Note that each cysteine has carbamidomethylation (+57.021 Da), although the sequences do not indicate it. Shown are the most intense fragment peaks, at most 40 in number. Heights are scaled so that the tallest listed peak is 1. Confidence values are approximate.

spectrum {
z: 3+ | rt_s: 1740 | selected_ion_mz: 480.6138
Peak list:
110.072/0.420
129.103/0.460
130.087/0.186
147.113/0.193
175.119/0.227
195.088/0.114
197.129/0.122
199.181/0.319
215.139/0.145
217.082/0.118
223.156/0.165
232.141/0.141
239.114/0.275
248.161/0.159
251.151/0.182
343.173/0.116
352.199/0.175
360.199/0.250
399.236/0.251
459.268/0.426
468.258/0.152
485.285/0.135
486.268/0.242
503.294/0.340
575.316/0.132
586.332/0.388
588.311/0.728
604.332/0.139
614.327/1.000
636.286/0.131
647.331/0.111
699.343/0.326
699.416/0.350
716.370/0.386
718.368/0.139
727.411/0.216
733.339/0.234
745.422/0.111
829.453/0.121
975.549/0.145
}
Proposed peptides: {"ITHLSGVKDQLTK": 0.99}
Mods: none | Mass error: +3.6 ppm | Explained intensity: 21% | Taxon: Mus musculus | Observed mass: 1438.820 Da
Peak identities:
y1	147.113
y2	248.161
y5	604.332
y9	975.549
b2	215.139
b3	352.199
y1-H2O	129.103
y1-NH3	130.087
b2-H2O	197.129
H immonium	110.072
Further peaks fit a co-eluting peptide: RLESQLQEVQGR, charge 3, m/z 481.60; its peaks: y1 175.119, y2 232.141, y3 360.199, b3 399.236, y4 459.268, b4 486.268, y5 588.311, b5 614.327, y6 716.370, b6 727.411, y7 829.453

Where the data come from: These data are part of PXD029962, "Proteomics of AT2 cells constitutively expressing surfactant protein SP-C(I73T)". Biological source: Mus musculus. Recorded for this sample: strain: C57BL/6J; material: isolated lung alveolar type 2 cells; genotype: Sftpc I73T knock-in with Emc3 deletion in AT2 cells (I73T/CreERT;Emc3 flox/flox). Digest: trypsin. Note that the data were acquired on Q Exactive HF with HCD fragmentation.